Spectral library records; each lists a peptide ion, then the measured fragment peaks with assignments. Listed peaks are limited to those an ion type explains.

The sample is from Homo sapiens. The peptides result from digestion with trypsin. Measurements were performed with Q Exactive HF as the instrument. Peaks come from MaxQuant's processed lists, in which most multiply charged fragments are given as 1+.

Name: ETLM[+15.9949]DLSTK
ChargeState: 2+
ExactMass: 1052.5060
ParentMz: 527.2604
mz: [147.1128, 187.1438, 197.1289, 203.1023, 213.0867, 215.1388, 230.1502, 231.0977, 248.1603, 261.1275, 263.0688, 323.6733, 326.1714, 335.1924, 355.6709, 376.1535, 430.2677, 448.2764, 473.2036, 545.2931, 563.3042, 588.2379, 646.3408, 692.3329, 710.3395, 759.4247, 823.4232]
intensity: [43, 23, 11, 20, 30, 6, 9, 12, 39, 9, 24, 12, 22, 82, 6, 38, 7, 54, 8, 8, 96, 15, 78, 6, 100, 67, 48]
ion: ["y1", "internal TL-CO", "internal TL-H2O", "a2", "b2-H2O", "internal TL", "y2-H2O", "b2", "y2", "internal LM[+15.9949]", "internal M[+15.9949]D", "y6-CH4SO++", "b3-H2O", "y3", "y6++", "internal LM[+15.9949]D", "y4-H2O", "y4", "b4-H2O", "y5-H2O", "y5", "b5-H2O", "y6-CH4SO", "y6-H2O", "y6", "y7-CH4SO", "y7"]
Probability: 99%